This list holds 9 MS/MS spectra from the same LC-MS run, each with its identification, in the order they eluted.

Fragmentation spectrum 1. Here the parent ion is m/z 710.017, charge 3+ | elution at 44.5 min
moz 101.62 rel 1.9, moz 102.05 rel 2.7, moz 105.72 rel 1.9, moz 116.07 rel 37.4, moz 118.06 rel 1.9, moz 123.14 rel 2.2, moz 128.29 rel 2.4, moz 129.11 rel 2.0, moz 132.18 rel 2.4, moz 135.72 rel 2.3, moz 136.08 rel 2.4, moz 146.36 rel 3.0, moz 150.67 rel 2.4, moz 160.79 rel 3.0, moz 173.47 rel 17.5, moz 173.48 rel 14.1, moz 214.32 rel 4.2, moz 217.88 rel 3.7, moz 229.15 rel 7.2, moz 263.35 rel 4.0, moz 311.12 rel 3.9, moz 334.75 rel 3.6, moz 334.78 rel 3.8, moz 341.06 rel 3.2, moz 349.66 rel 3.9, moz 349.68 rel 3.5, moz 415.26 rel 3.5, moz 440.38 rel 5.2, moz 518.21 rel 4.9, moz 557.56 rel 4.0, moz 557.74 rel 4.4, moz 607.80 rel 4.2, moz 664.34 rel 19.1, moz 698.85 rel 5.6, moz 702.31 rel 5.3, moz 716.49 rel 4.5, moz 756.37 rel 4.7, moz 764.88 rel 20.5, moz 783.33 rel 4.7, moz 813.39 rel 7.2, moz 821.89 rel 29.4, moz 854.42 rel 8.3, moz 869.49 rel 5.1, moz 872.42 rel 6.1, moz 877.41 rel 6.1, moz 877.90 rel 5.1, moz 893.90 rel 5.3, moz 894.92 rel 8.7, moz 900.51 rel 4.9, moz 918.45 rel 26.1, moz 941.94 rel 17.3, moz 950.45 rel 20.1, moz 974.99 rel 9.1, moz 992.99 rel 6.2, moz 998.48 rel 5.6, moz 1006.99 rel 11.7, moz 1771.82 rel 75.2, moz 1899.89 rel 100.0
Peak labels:
ion	m/z
imm E	102.05
y1	116.07
imm R	129.11
y2	229.15
b10++	607.80
b11++	664.34
b12-H2O++	698.85
b6	702.31
b13-NH3++	756.37
b13++	764.88
b14-NH3++	813.39
b14++	821.89
b15-H2O++	877.41
b15-NH3++	877.90
y15-NH3++	893.90
b16-NH3++	941.94
b16++	950.45
b17-NH3++	998.48
b17++	1006.99
b15	1771.82
b16	1899.89
Likeliest peptide: KPVM(ox)DDQRDLISNNEQLP 90%
Bonds covered: 8 of 17
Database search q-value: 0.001
Precursor neutral mass: 2127.029 Da

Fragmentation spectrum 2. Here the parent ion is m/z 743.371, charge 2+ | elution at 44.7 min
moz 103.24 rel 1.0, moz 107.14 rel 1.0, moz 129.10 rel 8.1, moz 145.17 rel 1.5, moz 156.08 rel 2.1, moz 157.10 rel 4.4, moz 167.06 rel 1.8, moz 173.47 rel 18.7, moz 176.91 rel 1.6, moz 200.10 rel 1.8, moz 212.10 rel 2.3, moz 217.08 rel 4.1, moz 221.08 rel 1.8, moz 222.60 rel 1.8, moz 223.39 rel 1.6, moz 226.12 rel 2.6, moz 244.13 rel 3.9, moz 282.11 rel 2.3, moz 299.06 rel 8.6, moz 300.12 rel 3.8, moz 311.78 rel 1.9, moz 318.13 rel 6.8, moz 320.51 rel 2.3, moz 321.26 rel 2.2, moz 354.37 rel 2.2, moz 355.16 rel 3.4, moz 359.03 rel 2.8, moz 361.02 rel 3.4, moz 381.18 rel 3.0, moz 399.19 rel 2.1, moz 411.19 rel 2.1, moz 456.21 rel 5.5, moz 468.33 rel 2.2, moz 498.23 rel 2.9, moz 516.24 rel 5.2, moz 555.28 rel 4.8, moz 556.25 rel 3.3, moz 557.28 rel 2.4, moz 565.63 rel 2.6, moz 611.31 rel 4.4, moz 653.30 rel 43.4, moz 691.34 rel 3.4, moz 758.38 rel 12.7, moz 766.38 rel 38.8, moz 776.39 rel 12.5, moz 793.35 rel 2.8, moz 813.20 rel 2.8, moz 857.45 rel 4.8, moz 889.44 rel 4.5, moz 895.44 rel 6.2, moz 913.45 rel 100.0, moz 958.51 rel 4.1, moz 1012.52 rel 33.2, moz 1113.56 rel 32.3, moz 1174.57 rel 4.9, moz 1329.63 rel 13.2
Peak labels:
ion	m/z
a2	129.10
y1	156.08
b2	157.10
internal SE	217.08
b3-H2O	226.12
b3	244.13
internal SET-H2O	300.12
internal SET	318.13
b4-H2O	355.16
b5-H2O	456.21
internal PRED	498.23
b6-H2O	555.28
y4	556.25
y9++	557.28
y5	653.30
y6	766.38
y7-H2O	895.44
y7	913.45
y8	1012.52
y9	1113.56
y11	1329.63
Likeliest peptide: GVSETVFLPREDH 99%
Bonds covered: 9 of 12
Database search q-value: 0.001
Precursor neutral mass: 1484.727 Da

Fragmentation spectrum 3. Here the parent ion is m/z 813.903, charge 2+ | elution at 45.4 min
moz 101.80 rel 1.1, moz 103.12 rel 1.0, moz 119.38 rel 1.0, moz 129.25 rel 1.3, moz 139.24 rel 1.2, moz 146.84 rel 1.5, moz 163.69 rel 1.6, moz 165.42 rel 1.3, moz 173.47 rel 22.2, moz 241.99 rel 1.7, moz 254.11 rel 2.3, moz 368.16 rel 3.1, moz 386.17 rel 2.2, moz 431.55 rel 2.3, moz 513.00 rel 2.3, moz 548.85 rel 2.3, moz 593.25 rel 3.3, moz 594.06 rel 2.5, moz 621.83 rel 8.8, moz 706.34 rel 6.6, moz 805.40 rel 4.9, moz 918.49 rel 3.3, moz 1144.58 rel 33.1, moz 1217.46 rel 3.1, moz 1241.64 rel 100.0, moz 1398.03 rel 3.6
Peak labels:
ion	m/z
b3-H2O	254.11
b4-H2O	368.16
b4	386.17
y5	593.25
y6	706.34
y7	805.40
y8	918.49
y10	1144.58
y11	1241.64
Likeliest peptide: SPSNPPEIVISSRED 90%
Bonds covered: 6 of 14
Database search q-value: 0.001
Precursor neutral mass: 1625.791 Da

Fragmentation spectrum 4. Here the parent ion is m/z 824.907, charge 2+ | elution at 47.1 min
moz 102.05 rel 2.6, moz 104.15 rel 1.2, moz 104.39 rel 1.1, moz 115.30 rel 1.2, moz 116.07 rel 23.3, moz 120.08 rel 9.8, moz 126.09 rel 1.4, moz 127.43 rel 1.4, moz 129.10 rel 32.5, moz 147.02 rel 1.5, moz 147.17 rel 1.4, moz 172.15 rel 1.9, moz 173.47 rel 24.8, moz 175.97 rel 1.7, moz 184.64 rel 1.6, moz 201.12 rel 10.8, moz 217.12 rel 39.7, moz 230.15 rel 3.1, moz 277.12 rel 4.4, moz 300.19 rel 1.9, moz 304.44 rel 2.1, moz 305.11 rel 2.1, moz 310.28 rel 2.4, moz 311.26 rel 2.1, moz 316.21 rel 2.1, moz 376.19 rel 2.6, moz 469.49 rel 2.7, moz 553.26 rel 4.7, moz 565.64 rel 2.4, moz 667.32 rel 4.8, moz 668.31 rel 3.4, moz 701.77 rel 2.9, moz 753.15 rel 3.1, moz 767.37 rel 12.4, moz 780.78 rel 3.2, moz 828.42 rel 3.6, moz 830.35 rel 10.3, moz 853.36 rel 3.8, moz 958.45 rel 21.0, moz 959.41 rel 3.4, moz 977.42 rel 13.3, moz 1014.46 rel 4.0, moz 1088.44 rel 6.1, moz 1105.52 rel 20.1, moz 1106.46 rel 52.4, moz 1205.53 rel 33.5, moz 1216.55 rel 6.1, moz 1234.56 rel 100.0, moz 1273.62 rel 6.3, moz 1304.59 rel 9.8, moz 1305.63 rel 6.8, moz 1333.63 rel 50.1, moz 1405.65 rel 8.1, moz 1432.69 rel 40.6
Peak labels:
ion	m/z
imm E	102.05
y1	116.07
imm F	120.08
internal VT	201.12
y2	217.12
internal EF	277.12
internal VVT	300.19
internal FEV	376.19
b11++	553.26
b13++	667.32
b15++	767.37
b10	958.45
b11	1105.52
b12-H2O	1216.55
b12	1234.56
a13	1305.63
b13	1333.63
y14-H2O	1405.65
b14	1432.69
Likeliest peptide: KPPSSGTSSEFEVVTP 90%
Bonds covered: 6 of 15
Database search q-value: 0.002
Precursor neutral mass: 1647.799 Da

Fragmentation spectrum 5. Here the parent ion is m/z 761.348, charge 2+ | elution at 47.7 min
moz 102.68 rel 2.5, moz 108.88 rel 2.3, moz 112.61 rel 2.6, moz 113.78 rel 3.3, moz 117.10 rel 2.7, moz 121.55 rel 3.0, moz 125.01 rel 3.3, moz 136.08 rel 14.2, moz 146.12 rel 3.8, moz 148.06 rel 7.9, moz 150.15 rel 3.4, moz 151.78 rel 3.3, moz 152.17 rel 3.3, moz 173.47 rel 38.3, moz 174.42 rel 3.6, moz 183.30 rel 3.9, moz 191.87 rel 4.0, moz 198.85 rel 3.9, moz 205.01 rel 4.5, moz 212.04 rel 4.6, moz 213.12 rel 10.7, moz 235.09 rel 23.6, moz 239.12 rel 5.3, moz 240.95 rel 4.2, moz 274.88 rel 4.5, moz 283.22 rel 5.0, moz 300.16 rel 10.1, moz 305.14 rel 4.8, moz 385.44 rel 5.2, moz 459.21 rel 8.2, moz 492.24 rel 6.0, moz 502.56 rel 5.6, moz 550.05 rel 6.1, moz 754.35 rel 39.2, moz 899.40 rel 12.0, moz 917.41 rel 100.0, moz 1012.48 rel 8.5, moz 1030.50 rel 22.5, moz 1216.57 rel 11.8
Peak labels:
ion	m/z
imm Y	136.08
y1	148.06
y2	235.09
internal IAD	300.16
b7++	459.21
b6	754.35
b7-H2O	899.40
b7	917.41
b8-H2O	1012.48
b8	1030.50
b10	1216.57
Likeliest peptide: HPINEYYIADASE 99%
Bonds covered: 6 of 12
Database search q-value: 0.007
Precursor neutral mass: 1520.681 Da

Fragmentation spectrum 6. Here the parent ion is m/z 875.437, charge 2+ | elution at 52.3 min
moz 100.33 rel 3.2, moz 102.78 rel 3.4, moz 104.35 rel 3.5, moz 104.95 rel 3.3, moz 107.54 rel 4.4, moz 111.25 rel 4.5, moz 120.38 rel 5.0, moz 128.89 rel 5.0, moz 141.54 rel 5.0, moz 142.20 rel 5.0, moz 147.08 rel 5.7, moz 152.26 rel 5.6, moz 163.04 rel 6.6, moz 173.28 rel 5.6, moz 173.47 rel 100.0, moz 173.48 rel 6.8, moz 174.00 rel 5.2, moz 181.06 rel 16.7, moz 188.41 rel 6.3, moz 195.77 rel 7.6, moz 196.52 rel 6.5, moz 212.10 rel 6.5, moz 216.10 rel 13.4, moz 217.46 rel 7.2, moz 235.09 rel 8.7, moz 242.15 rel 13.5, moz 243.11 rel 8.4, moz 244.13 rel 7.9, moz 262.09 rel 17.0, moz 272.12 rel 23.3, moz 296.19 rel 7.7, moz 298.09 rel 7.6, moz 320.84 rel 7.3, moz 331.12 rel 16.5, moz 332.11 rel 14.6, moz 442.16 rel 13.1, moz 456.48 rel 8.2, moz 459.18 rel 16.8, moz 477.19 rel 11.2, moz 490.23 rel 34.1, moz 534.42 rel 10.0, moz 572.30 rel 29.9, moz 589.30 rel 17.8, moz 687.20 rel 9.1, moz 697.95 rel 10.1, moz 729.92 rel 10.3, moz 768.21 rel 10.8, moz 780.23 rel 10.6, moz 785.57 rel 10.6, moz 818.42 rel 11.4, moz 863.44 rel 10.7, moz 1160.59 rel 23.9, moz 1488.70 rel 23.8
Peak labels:
ion	m/z
y2	235.09
a3	244.13
b3	272.12
y3-H2O	331.12
y3-NH3	332.11
y4-H2O	459.18
y4	477.19
b5	490.23
b6	589.30
b11	1160.59
Likeliest peptide: GDVAFVKDQTVIQNTD 90%
Bonds covered: 6 of 15
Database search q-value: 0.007
Precursor neutral mass: 1748.859 Da

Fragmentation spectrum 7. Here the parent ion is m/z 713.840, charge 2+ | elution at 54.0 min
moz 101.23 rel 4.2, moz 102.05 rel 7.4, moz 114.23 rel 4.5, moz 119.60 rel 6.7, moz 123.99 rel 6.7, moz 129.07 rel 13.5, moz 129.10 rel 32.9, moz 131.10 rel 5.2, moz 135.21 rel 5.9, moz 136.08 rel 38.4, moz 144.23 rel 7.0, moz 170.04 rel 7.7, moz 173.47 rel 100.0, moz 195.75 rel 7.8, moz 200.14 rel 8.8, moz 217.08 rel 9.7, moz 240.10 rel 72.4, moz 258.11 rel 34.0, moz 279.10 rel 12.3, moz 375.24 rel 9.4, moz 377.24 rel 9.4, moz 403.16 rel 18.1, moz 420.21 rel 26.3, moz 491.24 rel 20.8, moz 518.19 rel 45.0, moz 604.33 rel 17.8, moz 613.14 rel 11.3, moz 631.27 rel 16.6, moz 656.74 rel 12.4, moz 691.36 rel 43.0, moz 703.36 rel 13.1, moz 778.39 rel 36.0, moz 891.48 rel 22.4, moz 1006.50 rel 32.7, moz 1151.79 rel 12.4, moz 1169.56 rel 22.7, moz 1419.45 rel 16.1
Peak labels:
ion	m/z
a1	102.05
imm Y	136.08
internal AK	200.14
internal SE	217.08
b2-H2O	240.10
b2	258.11
internal YD	279.10
b3-H2O	403.16
y4	420.21
y5	491.24
b4-H2O	518.19
y6	604.33
b5-H2O	631.27
y7	691.36
y8	778.39
y9	891.48
y10	1006.50
y11	1169.56
Likeliest peptide: EQYDLSSLAKSEG 99%
Bonds covered: 8 of 12
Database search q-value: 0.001
Precursor neutral mass: 1425.665 Da

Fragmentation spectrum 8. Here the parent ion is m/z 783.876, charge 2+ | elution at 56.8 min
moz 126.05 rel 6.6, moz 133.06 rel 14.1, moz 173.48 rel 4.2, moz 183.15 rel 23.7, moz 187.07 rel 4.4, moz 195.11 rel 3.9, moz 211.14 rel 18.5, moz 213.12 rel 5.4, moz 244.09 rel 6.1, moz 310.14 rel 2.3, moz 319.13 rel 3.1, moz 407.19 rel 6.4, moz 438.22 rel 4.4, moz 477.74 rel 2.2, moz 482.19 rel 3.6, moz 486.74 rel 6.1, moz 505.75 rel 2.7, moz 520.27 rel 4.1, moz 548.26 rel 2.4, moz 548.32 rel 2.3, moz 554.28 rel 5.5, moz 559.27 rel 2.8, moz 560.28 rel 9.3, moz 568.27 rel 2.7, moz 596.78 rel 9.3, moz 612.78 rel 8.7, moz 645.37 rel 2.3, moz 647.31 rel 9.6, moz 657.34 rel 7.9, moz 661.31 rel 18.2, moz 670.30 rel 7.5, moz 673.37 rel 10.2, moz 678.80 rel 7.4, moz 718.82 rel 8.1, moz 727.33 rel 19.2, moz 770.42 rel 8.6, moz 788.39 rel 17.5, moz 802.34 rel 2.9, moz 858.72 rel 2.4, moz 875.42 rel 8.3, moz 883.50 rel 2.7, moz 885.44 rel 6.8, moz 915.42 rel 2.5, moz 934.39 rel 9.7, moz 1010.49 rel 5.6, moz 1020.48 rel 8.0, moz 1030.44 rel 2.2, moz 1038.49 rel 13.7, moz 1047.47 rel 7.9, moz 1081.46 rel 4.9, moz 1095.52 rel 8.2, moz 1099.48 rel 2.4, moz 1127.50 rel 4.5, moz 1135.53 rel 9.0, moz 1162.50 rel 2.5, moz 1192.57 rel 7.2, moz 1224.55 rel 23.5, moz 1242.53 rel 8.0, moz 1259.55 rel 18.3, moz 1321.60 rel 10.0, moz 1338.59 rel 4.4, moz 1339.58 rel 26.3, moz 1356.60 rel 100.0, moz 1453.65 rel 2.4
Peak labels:
ion	m/z
y1	133.06
a2	183.15
internal GE	187.07
internal PP	195.11
b2	211.14
y2-H2O	244.09
internal PPD	310.14
y3	319.13
internal PPPD	407.19
y4	482.19
b5	520.27
internal PPDIH	560.28
internal PPPDIH	657.34
y12-NH3++	670.30
internal PPDIHI	673.37
y12++	678.80
y13-NH3++	718.82
y13++	727.33
b7	770.42
b8	883.50
y8	934.39
y9-NH3	1030.44
y9	1047.47
y10	1162.50
y11-NH3	1242.53
y11	1259.55
y12-H2O	1338.59
y12-NH3	1339.58
y12	1356.60
y13	1453.65
Likeliest peptide: IPPPDIHIDSYGEN 99%
Bonds covered: 11 of 13
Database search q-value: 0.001
Precursor neutral mass: 1565.737 Da

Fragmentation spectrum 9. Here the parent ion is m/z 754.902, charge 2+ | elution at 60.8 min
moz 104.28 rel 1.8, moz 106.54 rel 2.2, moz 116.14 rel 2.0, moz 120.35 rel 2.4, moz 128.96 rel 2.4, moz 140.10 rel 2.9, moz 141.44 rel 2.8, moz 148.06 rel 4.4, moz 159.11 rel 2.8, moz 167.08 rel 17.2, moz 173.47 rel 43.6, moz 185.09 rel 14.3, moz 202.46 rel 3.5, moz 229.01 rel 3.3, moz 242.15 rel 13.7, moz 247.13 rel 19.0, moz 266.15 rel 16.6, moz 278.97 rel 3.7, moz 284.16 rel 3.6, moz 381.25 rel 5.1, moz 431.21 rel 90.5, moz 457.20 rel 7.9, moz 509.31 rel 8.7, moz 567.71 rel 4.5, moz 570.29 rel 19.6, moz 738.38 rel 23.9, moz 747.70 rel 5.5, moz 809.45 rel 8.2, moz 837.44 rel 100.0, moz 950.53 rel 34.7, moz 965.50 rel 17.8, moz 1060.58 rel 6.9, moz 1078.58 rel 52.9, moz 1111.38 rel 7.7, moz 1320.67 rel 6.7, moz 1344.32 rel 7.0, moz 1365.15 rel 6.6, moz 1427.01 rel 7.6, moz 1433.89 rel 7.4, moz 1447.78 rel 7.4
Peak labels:
ion	m/z
y1	148.06
internal PS-H2O	167.08
internal PS	185.09
internal LQ	242.15
y2	247.13
internal PSV-H2O	266.15
internal PSV	284.16
internal PAVL	381.25
y4	431.21
internal PGSSQ	457.20
internal PAVLQ	509.31
b6	570.29
b8	738.38
a9	809.45
b9	837.44
b10	950.53
b11-H2O	1060.58
b11	1078.58
Likeliest peptide: LPGSSQPAVLQPSVE 99%
Bonds covered: 7 of 14
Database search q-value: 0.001
Precursor neutral mass: 1507.789 Da

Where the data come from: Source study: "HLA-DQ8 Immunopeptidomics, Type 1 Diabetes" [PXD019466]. Source species: Homo sapiens. Digestion protocol: none (no protease). MS instrument: Orbitrap Fusion.